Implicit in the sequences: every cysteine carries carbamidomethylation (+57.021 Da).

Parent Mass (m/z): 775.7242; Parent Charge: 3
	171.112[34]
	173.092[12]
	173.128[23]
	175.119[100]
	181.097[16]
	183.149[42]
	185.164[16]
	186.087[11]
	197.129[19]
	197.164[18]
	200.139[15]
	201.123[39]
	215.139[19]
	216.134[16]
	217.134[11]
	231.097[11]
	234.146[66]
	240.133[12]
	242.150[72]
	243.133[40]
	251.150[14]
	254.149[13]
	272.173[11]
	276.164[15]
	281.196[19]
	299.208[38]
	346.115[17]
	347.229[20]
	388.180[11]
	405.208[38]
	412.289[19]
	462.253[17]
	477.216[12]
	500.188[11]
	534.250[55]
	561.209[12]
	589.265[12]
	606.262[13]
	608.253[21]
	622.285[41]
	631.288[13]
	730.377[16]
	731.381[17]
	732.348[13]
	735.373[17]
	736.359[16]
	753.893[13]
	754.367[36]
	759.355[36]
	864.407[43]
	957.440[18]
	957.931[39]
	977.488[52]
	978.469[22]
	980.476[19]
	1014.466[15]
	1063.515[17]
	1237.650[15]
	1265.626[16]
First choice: KAVLGYADNQCKLELCDISK
Match confidence: 0.99
Formula: C99H165N27O33S2 | Theoretical neutral mass: 2324.1505 Da | Backbone bonds with an ion: 12 of 19
Fragment ions:
mz,ion
200.139,b2
216.134,y2-H2O
234.146,y2
281.196,b3-H2O
299.208,b3
347.229,y3
412.289,b4
462.253,y4
622.285,y5
731.381,b13(2+)
735.373,y6
754.367,y12(2+)
864.407,y7
957.440,y16(2+)
977.488,y8
1063.515,y18(2+)
1265.626,y10

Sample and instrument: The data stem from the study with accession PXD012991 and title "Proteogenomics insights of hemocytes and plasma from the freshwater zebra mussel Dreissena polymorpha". Species: Dreissena polymorpha. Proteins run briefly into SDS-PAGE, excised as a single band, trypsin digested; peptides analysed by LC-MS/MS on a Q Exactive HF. Proteins were subjected to digestion with trypsin.